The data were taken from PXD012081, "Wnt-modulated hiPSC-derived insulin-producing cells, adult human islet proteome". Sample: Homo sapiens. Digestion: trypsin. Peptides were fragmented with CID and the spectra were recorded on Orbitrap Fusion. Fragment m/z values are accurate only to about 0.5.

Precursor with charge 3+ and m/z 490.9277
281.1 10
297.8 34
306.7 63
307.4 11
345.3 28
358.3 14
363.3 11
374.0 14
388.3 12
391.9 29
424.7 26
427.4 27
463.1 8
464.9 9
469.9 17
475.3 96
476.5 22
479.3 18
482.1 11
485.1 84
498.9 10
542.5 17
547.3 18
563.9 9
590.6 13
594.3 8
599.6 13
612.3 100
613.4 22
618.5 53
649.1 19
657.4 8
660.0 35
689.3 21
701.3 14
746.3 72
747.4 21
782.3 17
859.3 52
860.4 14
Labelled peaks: 388.3: y3, 475.3: y4, 612.3: y5, 306.7: y5 2+, 363.3: y6 2+, 782.3: y7, 391.9: y7 2+, 427.4: y8 2+, 463.1: y9 2+, 563.9: y11 2+, 345.3: b1, 547.3: b3, 618.5: b4, 689.3: b5, 746.3: b6, 374.0: b6 2+, 859.3: b7, 542.5: b9 2+, 599.6: b10 2+, 649.1: b11 2+, 594.3: y5-H2O, 485.1: p-H2O 3+, 476.5: y4 isotope, 613.4: y5 isotope, 747.4: b6 isotope, 860.4: b7 isotope
Assignment: [TMT6plex]-DMAAAGLHSNVR [confident]
Error: +0.1 ppm
Intensity explained: 79%
Cleavages seen: 10 of 11
Organism: Homo sapiens
Order not fixed by the main ion series: M2-A3